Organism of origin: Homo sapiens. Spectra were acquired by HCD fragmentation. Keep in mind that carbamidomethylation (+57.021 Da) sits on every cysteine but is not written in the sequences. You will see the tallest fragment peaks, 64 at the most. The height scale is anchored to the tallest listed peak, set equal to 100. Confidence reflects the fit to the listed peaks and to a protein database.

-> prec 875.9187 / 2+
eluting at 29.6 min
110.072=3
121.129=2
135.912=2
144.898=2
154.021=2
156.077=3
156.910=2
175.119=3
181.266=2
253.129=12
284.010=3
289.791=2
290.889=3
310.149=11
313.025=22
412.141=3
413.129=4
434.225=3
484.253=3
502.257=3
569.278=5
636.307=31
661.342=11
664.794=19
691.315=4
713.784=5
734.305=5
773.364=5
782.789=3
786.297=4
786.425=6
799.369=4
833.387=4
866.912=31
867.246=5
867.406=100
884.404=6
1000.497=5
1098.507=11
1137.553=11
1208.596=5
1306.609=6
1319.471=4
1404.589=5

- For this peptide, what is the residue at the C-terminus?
  Histidine (H).

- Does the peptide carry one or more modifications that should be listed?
  None.

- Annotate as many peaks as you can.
  156.077 y_1; 253.129 y_2; 310.149 y_3; 636.307 y_7; 773.364 y_8; 1000.497 y_10; 1137.553 y_11; 569.278 y_11^2; 1208.596 y_12; 661.342 y_13^2; 884.404 y_9-NH3; 412.141 b_4-H2O; 413.129 b_4-NH3; 734.305 b_7-NH3; 833.387 b_8-NH3; 1098.507 b_10-NH3; 866.912 precursor-H2O^2; 867.406 precursor-NH3^2; 110.072 Imm-H

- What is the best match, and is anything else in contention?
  {"QGEDLAHVQHPTGAGPH": "secure"}

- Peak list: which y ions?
  y1, y2, y3, y7, y8, y10, y11, y12 and y13.